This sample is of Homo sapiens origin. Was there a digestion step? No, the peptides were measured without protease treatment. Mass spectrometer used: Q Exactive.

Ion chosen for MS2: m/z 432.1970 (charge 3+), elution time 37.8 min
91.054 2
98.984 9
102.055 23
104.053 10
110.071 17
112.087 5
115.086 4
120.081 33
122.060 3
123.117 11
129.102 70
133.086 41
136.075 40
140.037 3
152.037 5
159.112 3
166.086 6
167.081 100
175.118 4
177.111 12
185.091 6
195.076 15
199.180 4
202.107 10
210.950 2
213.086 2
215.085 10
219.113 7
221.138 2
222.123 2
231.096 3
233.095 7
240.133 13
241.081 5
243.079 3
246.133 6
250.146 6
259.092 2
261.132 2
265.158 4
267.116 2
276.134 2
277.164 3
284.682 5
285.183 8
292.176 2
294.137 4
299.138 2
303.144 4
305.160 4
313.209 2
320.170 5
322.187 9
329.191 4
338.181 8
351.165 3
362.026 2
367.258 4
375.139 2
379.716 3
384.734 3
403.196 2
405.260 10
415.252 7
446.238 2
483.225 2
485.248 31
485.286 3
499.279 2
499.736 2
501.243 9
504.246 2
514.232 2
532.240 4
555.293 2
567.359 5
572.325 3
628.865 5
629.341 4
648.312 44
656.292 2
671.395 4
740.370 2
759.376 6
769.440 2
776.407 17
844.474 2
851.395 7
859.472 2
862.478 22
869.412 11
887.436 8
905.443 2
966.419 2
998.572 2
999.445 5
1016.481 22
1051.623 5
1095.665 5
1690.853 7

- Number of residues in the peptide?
  9 residues long.

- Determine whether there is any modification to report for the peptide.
  No, none.

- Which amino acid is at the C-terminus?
  Phenylalanine [F].

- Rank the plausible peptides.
  #1 EMEEKYYRF - 0.99

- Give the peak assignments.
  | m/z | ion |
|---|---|
| 102.055 | a1 |
| 104.053 | immonium M |
| 112.087 | immonium R-NH3 |
| 120.081 | immonium F |
| 136.075 | immonium Y |
| 166.086 | y1 |
| 233.095 | a2 |
| 243.079 | b2-H2O |
| 305.160 | y2-NH3 |
| 322.187 | y2 |
| 485.248 | y3 |
| 648.312 | y4 |
| 759.376 | y5-NH3 |
| 776.407 | y5 |
| 887.436 | y6-H2O |
| 905.443 | y6 |
| 1016.481 | y7-H2O |

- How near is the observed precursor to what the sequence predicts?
  Theory gives m/z 432.1973; the error is then -0.6 ppm.